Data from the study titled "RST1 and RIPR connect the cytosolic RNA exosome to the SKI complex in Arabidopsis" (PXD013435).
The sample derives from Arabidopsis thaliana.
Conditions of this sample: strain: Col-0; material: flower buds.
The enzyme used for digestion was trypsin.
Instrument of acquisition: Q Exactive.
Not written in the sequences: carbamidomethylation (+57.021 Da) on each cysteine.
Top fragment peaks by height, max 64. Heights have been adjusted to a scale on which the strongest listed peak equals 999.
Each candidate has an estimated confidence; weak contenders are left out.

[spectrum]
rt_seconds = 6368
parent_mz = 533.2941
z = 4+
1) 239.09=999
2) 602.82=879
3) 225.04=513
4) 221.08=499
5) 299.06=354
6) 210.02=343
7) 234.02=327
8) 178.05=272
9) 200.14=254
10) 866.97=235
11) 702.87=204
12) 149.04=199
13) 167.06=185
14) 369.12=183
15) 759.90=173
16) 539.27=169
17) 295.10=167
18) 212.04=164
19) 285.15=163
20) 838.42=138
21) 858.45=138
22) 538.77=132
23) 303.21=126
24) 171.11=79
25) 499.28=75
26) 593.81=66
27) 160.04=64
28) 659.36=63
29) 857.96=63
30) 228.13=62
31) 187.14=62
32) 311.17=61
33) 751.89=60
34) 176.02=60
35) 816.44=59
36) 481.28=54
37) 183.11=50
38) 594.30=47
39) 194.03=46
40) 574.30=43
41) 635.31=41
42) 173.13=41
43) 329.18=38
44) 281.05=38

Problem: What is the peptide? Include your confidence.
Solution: AVNITINSIGTELTREDRK [confident]

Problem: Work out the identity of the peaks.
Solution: 303.21 (y2), 574.30 (y9++), 602.82 (y10++), 659.36 (y11++), 702.87 (y12++), 759.90 (y13++), 816.44 (y14++), 171.11 (b2), 285.15 (b3), 499.28 (b5), 593.81 (y10-H2O++), 594.30 (y10-NH3++), 857.96 (y15-H2O++), 858.45 (y15-NH3++), 481.28 (b5-H2O), 311.17 (internal NIT-H2O), 329.18 (internal NIT)

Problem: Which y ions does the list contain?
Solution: y2, y9, y10, y11, y12, y13 and y14.